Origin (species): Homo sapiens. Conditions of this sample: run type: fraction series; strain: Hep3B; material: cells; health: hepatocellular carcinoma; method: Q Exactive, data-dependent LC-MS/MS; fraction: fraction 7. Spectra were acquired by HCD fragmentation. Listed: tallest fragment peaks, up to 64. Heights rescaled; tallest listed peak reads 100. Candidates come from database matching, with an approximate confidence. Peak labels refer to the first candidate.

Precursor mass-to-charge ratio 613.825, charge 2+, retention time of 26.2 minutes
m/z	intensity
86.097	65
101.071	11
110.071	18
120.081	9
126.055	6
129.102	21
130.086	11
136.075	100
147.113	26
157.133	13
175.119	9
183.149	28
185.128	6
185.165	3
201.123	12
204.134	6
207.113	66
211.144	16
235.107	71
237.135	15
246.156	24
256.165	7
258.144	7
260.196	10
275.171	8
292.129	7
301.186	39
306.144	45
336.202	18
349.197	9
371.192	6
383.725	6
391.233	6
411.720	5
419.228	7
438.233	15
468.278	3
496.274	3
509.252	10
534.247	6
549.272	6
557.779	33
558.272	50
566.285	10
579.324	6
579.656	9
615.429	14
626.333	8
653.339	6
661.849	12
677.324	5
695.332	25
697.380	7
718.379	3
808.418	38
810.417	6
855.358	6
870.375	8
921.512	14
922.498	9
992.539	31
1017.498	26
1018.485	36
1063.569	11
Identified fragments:
147.113: y1 +K
275.171: y2 +Q
438.233: y3 +Y
695.332: y5 +EQ
808.418: y6 +L
992.539: y8 +AL
1063.569: y9 +A
235.107: b2 +YA
306.144: b3 +A
419.228: b4 +L
129.102: y1-H2O
130.086: y1-NH3
258.144: y2-NH3
677.324: y5-H2O
207.113: a2
391.233: a4
157.133: int AL-CO
185.128: int AL
256.165: int AAL
292.129: int QY
371.192: int LEQ
86.097: imm. L/I
101.071: imm. Q
136.075: imm. Y
Candidate sequences: {"YAALLEQYQK": 0.99}
Calculated mass: 1225.6343 Da | Matched intensity: 54% | Cleavages seen: 8 of 9 | Species: Homo sapiens